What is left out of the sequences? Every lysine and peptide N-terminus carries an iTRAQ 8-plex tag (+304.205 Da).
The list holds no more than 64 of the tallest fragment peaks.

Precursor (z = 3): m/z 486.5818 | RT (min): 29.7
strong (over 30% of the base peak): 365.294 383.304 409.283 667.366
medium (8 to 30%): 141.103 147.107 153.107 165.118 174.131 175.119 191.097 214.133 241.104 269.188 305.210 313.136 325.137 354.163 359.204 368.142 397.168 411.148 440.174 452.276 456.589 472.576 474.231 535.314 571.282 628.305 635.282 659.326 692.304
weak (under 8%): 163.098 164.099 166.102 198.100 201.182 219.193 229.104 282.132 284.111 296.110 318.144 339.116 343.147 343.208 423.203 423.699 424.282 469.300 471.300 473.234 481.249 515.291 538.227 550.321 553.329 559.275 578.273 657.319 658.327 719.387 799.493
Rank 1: FTNVGPDTM(+15.99)R, very high, 99%
PTMs: oxidation on M9
Calculated mass: 1456.7287 Da
Mass error: -3.5 ppm
Matched intensity: 25%
Bond coverage: 8 of 9
Protein: Fibronectin (FN1, P07589)
Species: Bos taurus
Neutral mass: 1456.724 Da
Order not fixed by the main ion series: T8-M9
Peak labels:
ion	m/z
y1	175.119
tag ion	305.210
y5^2	318.144
y3-CH4SO	359.204
y3	423.203
a1	424.282
b1	452.276
y4-CH4SO	474.231
b2-H2O	535.314
y4	538.227
b2	553.329
y5-CH4SO	571.282
y6-CH4SO	628.305
y5	635.282
b3	667.366
y6	692.304

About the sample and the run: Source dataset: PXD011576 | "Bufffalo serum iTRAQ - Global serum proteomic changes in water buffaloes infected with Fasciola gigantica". Derived from Bos taurus. Cleavage enzyme: trypsin. Fragment spectra were generated by HCD and measured on LTQ Orbitrap.